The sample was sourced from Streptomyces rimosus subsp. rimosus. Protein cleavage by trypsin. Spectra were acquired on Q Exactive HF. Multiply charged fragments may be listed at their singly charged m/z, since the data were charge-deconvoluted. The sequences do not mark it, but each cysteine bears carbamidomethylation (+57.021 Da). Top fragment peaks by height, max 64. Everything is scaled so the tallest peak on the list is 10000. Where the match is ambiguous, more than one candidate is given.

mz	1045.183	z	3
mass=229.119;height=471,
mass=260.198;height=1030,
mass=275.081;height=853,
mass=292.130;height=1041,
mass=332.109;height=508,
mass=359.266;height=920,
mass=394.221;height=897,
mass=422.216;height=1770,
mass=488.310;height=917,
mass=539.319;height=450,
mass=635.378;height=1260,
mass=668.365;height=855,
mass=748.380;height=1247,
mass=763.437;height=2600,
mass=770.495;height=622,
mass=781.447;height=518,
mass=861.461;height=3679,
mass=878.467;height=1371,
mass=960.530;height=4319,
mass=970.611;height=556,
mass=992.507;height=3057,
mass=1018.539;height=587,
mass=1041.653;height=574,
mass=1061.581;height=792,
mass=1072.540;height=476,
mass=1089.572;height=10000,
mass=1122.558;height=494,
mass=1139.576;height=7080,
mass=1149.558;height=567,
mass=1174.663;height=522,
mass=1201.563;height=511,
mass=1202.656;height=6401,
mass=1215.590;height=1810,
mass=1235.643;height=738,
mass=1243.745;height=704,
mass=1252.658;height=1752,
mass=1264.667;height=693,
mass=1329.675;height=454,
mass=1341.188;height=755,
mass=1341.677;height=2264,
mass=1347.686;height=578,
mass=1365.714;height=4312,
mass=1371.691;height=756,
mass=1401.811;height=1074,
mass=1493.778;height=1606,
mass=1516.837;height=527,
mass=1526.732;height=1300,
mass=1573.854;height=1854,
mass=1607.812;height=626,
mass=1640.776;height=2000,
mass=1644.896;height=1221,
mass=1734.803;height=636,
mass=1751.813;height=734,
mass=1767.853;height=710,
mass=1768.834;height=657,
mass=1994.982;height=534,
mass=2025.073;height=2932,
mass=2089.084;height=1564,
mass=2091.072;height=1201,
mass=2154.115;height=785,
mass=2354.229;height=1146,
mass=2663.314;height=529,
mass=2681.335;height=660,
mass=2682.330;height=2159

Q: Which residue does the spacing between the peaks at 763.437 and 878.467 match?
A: A residue mass of 115.027, that of aspartate (D), matches the observed gap of 115.030.

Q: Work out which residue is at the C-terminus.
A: K = lysine.

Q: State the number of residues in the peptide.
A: Residue count: 29.

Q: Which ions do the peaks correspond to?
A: {"y2 +LK": 260.198, "y3 +V": 359.266, "y4 +E": 488.310, "y5 +F": 635.378, "y7 +GA": 763.437, "y8 +D": 878.467, "y9 +N": 992.507, "y10 +F": 1139.576, "y11 +I": 1252.658, "y13 +CN": 1526.732, "y14 +N": 1640.776, "y15 +Q": 1768.834, "b5": 422.216, "b9": 748.380, "b10 +L": 861.461, "b11 +V": 960.530, "b12 +E": 1089.572, "b13 +I": 1202.656, "b14 +Y": 1365.714, "b15 +Q": 1493.778, "b16 +N": 1607.812, "b17 +C": 1767.853, "b19 +NI": 1994.982, "y10-NH3": 1122.558, "y11-NH3": 1235.643, "y15-NH3": 1751.813, "a5": 394.221, "a12": 1061.581, "a13": 1174.663, "VE internal": 229.119, "NC internal": 275.081, "YQ internal": 292.130, "PGTALV internal": 539.319}

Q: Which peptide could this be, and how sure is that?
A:
#1 AAAAHPGTALVEIYQNCNIFNDGAFEVLK - 99%

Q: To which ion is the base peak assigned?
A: That peak, m/z 1089.572, is b12: the first 12 residues (AAAAHPGTALVE), charge 1+.

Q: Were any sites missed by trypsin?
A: It has none.

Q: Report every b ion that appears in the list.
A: b5, b9, b10, b11, b12, b13, b14, b15, b16, b17 and b19.

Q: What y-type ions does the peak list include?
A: y2, y3, y4, y5, y7, y8, y9, y10, y11, y13, y14 and y15.